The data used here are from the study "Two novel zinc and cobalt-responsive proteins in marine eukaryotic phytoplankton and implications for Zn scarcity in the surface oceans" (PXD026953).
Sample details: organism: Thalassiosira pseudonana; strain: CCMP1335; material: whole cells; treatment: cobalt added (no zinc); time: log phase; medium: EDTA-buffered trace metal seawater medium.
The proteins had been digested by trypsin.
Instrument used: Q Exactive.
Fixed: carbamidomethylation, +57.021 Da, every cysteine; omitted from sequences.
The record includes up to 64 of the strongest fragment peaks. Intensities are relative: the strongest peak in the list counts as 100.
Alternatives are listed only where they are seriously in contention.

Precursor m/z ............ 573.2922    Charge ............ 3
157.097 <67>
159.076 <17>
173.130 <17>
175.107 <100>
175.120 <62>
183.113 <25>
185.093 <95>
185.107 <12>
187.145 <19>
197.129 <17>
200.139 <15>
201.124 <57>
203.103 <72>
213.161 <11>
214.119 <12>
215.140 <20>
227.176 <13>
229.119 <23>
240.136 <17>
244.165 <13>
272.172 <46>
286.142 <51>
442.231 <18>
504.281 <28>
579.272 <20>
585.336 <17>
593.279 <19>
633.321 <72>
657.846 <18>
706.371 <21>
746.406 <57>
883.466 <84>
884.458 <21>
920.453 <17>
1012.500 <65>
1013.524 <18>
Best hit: TTTTTTVEHIESLER (prob. 99%)
Modifications: none
Theoretical neutral mass: 1716.8530 Da
Error: +1.0 ppm
Intensity explained: 67%
Cleavages seen: 7 of 14
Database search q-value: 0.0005
Precursor neutral mass: 1716.855 Da
Stretches of unproven order: T3-V7, S12-E14
Annotation: 175.120 is y(1) +R | 504.281 is y(4) +SLE | 633.321 is y(5) +E | 746.406 is y(6) +I | 883.466 is y(7) +H | 442.231 is y(7)++ | 1012.500 is y(8) +E | 203.103 is b(2) +TT | 706.371 is b(7) | 185.093 is b(2)-H2O | 286.142 is b(3)-H2O | 175.107 is a(2) | 173.130 is internal TV-CO | 183.113 is internal TV-H2O | 201.124 is internal TV | 229.119 is internal VE